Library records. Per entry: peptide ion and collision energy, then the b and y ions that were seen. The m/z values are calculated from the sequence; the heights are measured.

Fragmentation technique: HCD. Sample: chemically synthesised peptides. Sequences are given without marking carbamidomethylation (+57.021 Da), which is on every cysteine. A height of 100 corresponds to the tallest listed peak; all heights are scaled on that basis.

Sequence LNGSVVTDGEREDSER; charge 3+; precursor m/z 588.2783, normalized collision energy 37
175.119[36] y1
228.134[16] b2
391.194[32] y3
396.186[6] y6^2
489.218[100] y8^2
546.731[18] y9^2
570.325[6] b6
597.255[29] y10^2
646.789[26] y11^2
696.323[25] y12^2
739.840[9] y13^2
768.350[40] y14^2
825.372[17] y15^2

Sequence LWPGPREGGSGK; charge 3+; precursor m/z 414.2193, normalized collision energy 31
147.113[5] y1
204.134[5] y2
291.166[2] y3
300.171[9] b2
348.188[1] y4
394.206[5] y8^2
405.209[2] y5
422.717[8] y9^2
471.244[100] y10^2
534.252[1] y6
564.283[2] y11^2
690.353[1] y7
787.406[3] y8
844.427[7] y9
941.480[1] y10

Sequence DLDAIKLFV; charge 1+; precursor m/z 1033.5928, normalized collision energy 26
229.118[3] b2
265.155[1] y2
344.145[10] b3
415.182[60] b4
506.334[31] y4
528.266[47] b5
619.418[4] y5
656.361[12] b6
690.455[5] y6
769.445[100] b7
805.482[2] y7
916.514[51] b8
918.566[4] y8

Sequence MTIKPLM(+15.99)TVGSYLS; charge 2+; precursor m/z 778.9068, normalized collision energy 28
106.050[13] y1
219.134[98] y2
233.095[43] b2
466.751[65] b8^2
474.274[76] b4
516.285[48] b9^2
544.796[50] b10^2
588.312[48] b11^2
726.385[39] b13^2
831.447[39] b7
932.494[45] b8
1031.563[62] b9
1088.584[45] b10
1175.616[100] b11
1338.680[78] b12

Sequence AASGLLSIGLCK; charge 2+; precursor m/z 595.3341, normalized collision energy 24
143.081[18] b2
147.113[9] y1
230.114[11] b3
287.135[6] b4
307.143[14] y2
400.219[38] b5
420.228[11] y3
452.270[4] y8^2
477.249[38] y4
513.303[26] b6
524.297[28] y10^2
559.816[6] y11^2
590.333[24] y5
600.335[7] b7
677.365[100] y6
790.449[87] y7
903.533[14] y8
960.555[27] y9
1047.587[40] y10

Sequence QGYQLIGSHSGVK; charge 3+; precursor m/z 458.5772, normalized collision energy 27
147.113[8] y1
186.087[3] b2
246.181[1] y2
264.150[5] y5^2
303.203[3] y3
307.666[6] y6^2
336.177[52] y7^2
349.151[19] b3
390.235[9] y4
392.719[44] y8^2
449.261[30] y9^2
477.209[9] b4
513.291[6] y10^2
527.294[7] y5
564.775[1] b11^2
590.293[10] b5
594.822[4] y11^2
614.326[12] y6
623.333[6] y12^2
671.347[100] y7
784.431[19] y8
897.515[6] y9

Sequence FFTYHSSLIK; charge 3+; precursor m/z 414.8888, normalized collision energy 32
147.113[99] y1
260.197[32] y2
295.144[15] b2
342.706[96] y6^2
373.281[6] y3
396.192[6] b3
424.237[46] y7^2
460.313[22] y4
474.761[50] y8^2
547.345[84] y5
548.295[19] y9^2
684.404[100] y6
696.314[3] b5
783.346[2] b6
847.467[38] y7
870.378[3] b7
948.515[12] y8

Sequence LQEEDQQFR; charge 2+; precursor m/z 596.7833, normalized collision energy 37
175.119[23] y1
242.150[30] b2
289.656[1] y4^2
322.187[18] y2
371.193[4] b3
450.246[14] y3
578.305[59] y4
693.331[30] y5
822.374[37] y6
951.417[100] y7
1079.475[6] y8

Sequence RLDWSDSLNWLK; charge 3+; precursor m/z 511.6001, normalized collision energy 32
147.113[30] y1
260.197[24] y2
270.192[11] b2
286.153[7] b4^2
329.669[1] b5^2
337.205[2] y5^2
380.721[2] y6^2
385.219[100] b3
430.698[1] b7^2
446.276[19] y3
560.319[60] y4
571.299[37] b4
574.790[1] y9^2
637.302[1] b10^2
658.331[22] b5
673.403[26] y5
760.435[35] y6
773.358[37] b6
860.390[18] b7
875.462[25] y7
962.494[5] y8
973.474[3] b8
1087.517[5] b9
1273.596[1] b10